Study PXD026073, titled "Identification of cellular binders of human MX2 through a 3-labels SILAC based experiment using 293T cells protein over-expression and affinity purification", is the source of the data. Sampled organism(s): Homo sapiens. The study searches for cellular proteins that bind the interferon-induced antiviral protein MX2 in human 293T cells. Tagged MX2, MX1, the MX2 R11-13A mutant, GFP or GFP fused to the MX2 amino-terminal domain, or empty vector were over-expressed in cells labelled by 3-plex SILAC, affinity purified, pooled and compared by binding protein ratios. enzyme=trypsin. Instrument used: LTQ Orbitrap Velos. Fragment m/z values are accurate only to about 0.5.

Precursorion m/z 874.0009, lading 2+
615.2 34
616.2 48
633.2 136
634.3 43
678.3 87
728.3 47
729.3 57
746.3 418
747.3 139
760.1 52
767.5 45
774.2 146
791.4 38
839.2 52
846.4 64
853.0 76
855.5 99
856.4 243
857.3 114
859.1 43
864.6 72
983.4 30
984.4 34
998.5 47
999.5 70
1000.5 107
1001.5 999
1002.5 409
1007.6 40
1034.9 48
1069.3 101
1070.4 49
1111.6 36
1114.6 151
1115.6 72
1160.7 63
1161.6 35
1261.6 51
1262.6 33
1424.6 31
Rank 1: DLQEFIPLINQITAK(+4.03) (confidence 0.99)
Mods: a SILAC label on K15 | Chemical formula: C80H127[2H]4N19O24 | Calculated mass: 1745.9865 Da | Explained intensity: 66% | From protein: Exportin-T (XPOT, O43592) | Location: 738-752 | Stretches of unproven order: D1-L2, Q3-F5, P7-L8, N10-I12, T13-K15
Fragment annotation:
678.3 → y6
791.4 → y7
1001.5 → y9
1114.6 → y10
760.1 → y13²⁺
633.2 → b5
746.3 → b6
1069.3 → b9
1424.6 → b12
984.4 → y9-NH3
615.2 → b5-H2O
616.2 → b5-NH3
728.3 → b6-H2O
729.3 → b6-NH3
634.3 → b5+i
747.3 → b6+i
1002.5 → y9+i
1070.4 → b9+i
1115.6 → y10+i